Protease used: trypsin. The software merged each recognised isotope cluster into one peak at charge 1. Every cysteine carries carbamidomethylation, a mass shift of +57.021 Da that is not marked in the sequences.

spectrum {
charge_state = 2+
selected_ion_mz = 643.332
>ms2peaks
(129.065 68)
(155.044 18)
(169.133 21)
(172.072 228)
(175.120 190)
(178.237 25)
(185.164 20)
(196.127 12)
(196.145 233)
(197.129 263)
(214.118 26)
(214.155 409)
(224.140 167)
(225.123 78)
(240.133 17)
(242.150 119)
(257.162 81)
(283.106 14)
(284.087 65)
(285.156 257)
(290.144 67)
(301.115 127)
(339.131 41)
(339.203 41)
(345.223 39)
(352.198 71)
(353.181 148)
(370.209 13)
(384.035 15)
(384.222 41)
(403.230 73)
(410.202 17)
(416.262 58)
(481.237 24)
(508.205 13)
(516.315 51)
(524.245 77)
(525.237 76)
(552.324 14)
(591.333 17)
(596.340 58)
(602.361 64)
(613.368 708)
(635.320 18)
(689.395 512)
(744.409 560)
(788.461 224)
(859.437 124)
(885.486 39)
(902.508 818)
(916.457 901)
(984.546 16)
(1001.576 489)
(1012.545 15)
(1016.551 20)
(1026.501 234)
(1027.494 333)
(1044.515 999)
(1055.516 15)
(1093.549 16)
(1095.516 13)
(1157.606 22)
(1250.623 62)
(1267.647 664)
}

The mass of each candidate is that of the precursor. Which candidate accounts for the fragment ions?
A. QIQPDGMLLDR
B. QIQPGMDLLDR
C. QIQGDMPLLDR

Which one? C, QIQGDMPLLDR. For the b and y ions, the match counts are 10 for A, 10 for B and 12 for C.

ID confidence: confident
Fragment assignments:
1044.515  y9
916.457  y8
613.368  y5
744.409  y6
214.155  a2
1027.494  y9-NH3
1026.501  y9-H2O
175.120  y1
224.140  b2-H2O
353.181  b3-NH3
301.115  internal QGD
859.437  y7
242.150  b2
225.123  b2-NH3
524.245  b5-H2O
525.237  b5-NH3
403.230  y3
352.198  b3-H2O
290.144  y2
596.340  y5-NH3
516.315  y4
1157.606  y10
410.202  b4-NH3
370.209  b3